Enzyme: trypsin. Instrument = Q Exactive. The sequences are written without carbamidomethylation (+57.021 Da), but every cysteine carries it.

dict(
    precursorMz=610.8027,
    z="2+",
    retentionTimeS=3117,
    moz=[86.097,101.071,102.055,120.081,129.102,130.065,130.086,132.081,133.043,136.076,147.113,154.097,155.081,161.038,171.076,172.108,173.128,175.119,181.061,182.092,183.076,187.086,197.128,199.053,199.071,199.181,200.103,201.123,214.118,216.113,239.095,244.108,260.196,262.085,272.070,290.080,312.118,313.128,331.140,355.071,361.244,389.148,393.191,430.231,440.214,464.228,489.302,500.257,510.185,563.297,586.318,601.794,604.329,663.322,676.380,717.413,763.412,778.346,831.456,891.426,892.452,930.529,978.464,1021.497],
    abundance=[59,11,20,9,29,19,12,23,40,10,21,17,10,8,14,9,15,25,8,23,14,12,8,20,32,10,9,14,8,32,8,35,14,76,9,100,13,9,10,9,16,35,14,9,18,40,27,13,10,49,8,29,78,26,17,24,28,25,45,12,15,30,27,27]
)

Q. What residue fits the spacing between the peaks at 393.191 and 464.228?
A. They sit 71.037 apart, and that matches alanine (A) (residue mass 71.037).

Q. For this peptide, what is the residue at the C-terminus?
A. The residue is arginine (R).

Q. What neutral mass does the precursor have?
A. Computed: 1219.591 Da. Method: (m/z − 1.00728) × 2.

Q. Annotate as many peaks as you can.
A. y_1 +R at 175.119, y_3 +SM at 393.191, y_4 +A at 464.228, y_5 +V at 563.297, y_6 +I at 676.380, y_7 +S at 763.412, y_8 +E at 892.452, y_9 +E at 1021.497, b_2 +QA at 200.103, b_2-H2O at 182.092, b_2-NH3 at 183.076, b_3-NH3 at 312.118, a_1 at 101.071, a_2 at 172.108, parent-H2O^2 at 601.794, imm. L/I at 86.097, imm. E at 102.055

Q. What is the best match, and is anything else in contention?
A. QAEESIVASMR
Confidence: 99%

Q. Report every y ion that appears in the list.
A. y1, y3, y4, y5, y6, y7, y8 and y9.

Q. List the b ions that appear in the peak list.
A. b2.